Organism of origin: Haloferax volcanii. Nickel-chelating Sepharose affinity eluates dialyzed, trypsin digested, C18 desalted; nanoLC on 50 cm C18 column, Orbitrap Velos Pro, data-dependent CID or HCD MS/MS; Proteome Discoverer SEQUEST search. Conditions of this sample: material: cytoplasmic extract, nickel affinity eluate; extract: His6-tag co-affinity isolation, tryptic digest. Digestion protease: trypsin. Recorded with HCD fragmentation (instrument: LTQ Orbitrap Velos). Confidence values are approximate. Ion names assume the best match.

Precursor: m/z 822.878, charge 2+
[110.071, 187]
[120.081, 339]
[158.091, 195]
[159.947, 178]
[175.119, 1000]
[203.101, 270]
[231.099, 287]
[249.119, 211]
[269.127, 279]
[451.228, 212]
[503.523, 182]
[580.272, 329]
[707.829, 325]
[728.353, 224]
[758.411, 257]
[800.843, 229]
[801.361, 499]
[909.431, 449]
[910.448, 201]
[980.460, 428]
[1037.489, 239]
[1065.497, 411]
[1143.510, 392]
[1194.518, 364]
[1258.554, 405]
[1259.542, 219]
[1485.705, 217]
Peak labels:
175.119	y1
451.228	y3
580.272	y4
909.431	y7
980.460	y8
1143.510	y9
1258.554	y10
707.829	y11 2+
231.099	b2
1065.497	b9
1194.518	b10
158.091	y1-NH3
203.101	a2
1037.489	a9
120.081	Imm-F
First choice: TERDYATVEEFER
Match confidence: 99%
PTMs: none
Formula: C70H105N19O27
Calculated monoisotopic mass: 1643.7427 Da
Backbone bonds with an ion: 8 of 12
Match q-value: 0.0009
Stretches of unproven order: T1-E2, T7-E9, F11-E12